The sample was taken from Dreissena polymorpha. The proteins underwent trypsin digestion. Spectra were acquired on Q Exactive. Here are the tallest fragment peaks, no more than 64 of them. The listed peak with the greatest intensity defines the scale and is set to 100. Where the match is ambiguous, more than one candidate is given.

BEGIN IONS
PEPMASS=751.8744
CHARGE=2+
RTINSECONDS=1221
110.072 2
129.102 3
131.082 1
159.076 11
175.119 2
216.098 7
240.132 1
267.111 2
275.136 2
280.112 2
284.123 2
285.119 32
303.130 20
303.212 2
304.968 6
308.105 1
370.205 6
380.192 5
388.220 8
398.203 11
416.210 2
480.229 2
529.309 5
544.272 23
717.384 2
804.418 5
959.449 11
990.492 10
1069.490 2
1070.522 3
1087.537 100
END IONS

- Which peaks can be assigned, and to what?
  [(303.212, "y2"), (529.309, "y4"), (717.384, "y6"), (804.418, "y7"), (990.492, "y9"), (1087.537, "y10"), (544.272, "y10^2"), (159.076, "b2"), (216.098, "b3"), (303.130, "b4"), (416.210, "b5"), (129.102, "y1-H2O"), (285.119, "b4-H2O"), (398.203, "b5-H2O"), (131.082, "a2"), (275.136, "a4"), (388.220, "a5"), (284.123, "int PGE")]

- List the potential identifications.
  SAGSIPGESSTPERK (99%)